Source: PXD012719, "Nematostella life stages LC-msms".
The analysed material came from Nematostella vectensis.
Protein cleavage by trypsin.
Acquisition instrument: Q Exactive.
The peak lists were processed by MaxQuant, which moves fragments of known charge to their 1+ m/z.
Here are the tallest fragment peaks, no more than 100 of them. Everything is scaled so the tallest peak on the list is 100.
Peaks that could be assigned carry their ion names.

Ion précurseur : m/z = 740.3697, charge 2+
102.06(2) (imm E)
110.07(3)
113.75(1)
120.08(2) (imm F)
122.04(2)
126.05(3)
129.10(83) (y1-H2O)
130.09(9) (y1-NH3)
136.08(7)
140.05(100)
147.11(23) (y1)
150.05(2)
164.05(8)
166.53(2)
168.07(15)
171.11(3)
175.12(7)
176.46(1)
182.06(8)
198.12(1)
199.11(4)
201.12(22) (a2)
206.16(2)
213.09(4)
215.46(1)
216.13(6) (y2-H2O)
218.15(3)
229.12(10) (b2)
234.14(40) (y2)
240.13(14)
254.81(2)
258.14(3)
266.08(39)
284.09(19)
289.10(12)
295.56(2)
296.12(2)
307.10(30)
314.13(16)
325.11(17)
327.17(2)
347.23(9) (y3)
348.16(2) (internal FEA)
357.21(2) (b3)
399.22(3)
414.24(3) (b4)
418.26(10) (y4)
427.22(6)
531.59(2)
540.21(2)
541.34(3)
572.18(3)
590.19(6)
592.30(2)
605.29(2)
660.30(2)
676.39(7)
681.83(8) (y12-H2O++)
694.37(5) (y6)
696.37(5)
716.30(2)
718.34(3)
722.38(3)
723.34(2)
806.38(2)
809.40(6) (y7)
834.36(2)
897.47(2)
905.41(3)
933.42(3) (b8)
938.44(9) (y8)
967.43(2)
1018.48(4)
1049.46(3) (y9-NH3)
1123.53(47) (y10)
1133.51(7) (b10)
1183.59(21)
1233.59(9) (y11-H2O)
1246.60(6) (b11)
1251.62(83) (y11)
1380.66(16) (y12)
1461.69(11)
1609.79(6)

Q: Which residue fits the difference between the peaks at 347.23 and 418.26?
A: Spacing 71.03 -> alanine (A), residue mass 71.04.

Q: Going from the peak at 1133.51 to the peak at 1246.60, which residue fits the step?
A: The spacing of 113.09 matches leucine or isoleucine (L/I), whose residue mass is 113.08.

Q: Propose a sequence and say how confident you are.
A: VEKGQEDFEAISK
Estimated probability: 0.99

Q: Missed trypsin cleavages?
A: The missed-cleavage count is 1, with no cut after K3.

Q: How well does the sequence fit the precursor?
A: m/z (calc) = 740.3699; error = -0.3 ppm.

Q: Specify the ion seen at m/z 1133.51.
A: m/z 1133.51 is identified as b10, representing the first 10 residues (VEKGQEDFEA), charge 1+.